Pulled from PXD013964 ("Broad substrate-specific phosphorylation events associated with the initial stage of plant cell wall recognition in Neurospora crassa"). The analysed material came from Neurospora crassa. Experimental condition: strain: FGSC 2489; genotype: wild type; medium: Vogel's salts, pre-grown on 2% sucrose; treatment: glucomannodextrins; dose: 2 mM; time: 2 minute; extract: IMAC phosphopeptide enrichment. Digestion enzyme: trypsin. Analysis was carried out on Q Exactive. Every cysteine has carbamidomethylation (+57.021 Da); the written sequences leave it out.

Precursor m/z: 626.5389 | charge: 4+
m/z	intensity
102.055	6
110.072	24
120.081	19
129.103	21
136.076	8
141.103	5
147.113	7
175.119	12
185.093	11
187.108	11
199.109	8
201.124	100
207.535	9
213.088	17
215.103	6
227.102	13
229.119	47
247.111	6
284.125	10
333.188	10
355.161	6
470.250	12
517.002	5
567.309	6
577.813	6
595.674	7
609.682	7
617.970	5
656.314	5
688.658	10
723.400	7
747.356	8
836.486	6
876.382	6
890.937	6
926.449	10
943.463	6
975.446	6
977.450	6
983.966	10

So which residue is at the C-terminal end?
R, that is, arginine.

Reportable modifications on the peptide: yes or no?
Yes. Modification(s): phosphorylation on S11.

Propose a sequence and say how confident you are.
DIIPDAAIRHS[+79.9663]QETENYHTGR
Match probability: 90%
Other contenders: DIIPDAAIRHSQET[+79.9663]ENYHTGR 5%
Localization is not certain.

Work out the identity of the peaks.
102.055  Imm-E
110.072  Imm-H
136.076  Imm-Y
175.119  y1
185.093  int. PD-CO
201.124  a2
213.088  int. PD
229.119  b2
284.125  int. PDA
333.188  y3
355.161  int. PDAA
470.250  y4
747.356  y6
876.382  y7
890.937  y15-H3PO4^2+
926.449  y16-H3PO4^2+
975.446  y16^2+
977.450  y8
983.966  y17-H3PO4^2+

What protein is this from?
Uncharacterized protein (NCU07503, Q7SG39), residues 66 to 86.

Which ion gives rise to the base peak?
That peak, m/z 201.124, is a2: the first 2 residues (DI), charge 1+, minus CO.

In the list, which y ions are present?
y1, y3, y4, y6, y7, y8 and y16.

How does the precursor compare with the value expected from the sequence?
By calculation the m/z is 626.5395, which means an error of -1.0 ppm.